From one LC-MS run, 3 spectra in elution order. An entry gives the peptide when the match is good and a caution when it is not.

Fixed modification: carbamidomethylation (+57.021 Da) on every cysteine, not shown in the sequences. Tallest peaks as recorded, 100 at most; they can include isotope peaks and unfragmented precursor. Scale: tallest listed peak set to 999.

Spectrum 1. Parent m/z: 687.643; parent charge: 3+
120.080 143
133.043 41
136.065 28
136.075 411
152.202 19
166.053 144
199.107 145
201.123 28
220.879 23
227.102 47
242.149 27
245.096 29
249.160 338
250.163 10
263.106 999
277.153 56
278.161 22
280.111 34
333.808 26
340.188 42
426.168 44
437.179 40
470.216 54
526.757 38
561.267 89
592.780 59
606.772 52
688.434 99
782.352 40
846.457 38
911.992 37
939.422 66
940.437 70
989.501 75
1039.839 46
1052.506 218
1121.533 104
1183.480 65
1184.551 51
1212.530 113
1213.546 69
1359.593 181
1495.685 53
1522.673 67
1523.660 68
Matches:
1) LYPELPHSDYICFYPM[Oxidation] (confidence 90%)
Chemical formula: C97H133N19O27S2 | Calculated monoisotopic mass: 2059.9060 Da | Backbone bonds with an ion: 5 of 15 | Taxon: Staphylococcus aureus | Measured neutral mass: 2059.907 Da | Termini: one end was not made by the enzyme
Labelled peaks:
mz,ion
263.106,y2
136.075,immonium Y
249.160,a2
1052.506,b9
199.107,y2-CH4SO
166.053,y1
120.080,immonium F
939.422,b15-H2O^2
277.153,b2
227.102,int(PE)
426.168,y3
340.188,int(PEL)
133.043,immonium C(cam)
437.179,int(PHSD)
782.352,y6-CH4SO
526.757,b9^2
245.096,y2-H2O
250.163,a2 M+1

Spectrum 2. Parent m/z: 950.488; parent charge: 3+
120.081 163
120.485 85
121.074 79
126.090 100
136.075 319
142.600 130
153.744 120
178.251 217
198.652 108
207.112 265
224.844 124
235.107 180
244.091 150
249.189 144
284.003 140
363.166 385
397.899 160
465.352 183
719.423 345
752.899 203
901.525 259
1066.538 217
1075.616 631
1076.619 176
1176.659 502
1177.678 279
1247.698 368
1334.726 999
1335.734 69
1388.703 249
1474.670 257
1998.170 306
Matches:
1) AYQFLVNEGYESISATGVSLGGLMTLK as its M+1 isotope (confidence 90%)
Chemical formula: C128H202N30O41S | Calculated monoisotopic mass: 2847.4364 Da | Backbone bonds with an ion: 6 of 26 | Measured neutral mass: 2848.442 Da (M+1 peak)
Labelled peaks:
mz,ion
1334.726,y14
1075.616,y11
1176.659,y12
363.166,b3
1247.698,y13
136.075,immonium Y
207.112,a2
901.525,y9-H2O
235.107,b2
1076.619,y11 M+1
120.081,immonium F
244.091,int(NE)
1335.734,y14 M+1

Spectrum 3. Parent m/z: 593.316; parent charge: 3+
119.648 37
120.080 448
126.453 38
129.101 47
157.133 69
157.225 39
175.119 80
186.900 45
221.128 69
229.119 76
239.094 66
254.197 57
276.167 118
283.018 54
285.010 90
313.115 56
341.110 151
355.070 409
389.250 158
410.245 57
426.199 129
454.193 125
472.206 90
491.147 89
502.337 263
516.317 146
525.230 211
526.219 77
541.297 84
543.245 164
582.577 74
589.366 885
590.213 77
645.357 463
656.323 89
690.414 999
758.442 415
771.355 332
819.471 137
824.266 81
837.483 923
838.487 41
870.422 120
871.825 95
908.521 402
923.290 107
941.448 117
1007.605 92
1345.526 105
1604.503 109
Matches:
1) EN[Deamidated]NIAIDVAFTSLLTR (confidence 55%)
2) ENN[Deamidated]IAIDVAFTSLLTR (confidence 45%)
The peaks do not settle the modification site.
Taxon: Staphylococcus aureus | Measured neutral mass: 1776.926 Da
Labelled peaks, assuming the first:
mz,ion
690.414,y6
837.483,y7
589.366,y5
645.357,y12-NH3^2
120.080,immonium F
758.442,y14-H2O^2
908.521,y8
771.355,b7
502.337,y4
525.230,b5-H2O
543.245,b5
389.250,y3
341.110,b3-H2O
819.471,y7-H2O
454.193,b4-H2O
870.422,b8
276.167,y2
941.448,b9
472.206,b4
656.323,b6
175.119,y1
526.219,b5-NH3
229.119,int(ID)
410.245,y7-H2O^2
838.487,y7 M+1

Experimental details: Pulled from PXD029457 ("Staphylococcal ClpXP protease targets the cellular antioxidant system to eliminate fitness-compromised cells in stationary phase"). The sample under study is from Staphylococcus aureus. The study asks how Staphylococcus aureus maintains population fitness in stationary phase after growth with excess glucose, proposing that acetate-induced protein damage triggers ClpXP-dependent cell death by degrading antioxidant capacity. Proteomes of a clpP mutant and wild type were compared in stationary phase, with three biological replicates per group. The digest was prepared with trypsin. Instrument used: Orbitrap Fusion Lumos.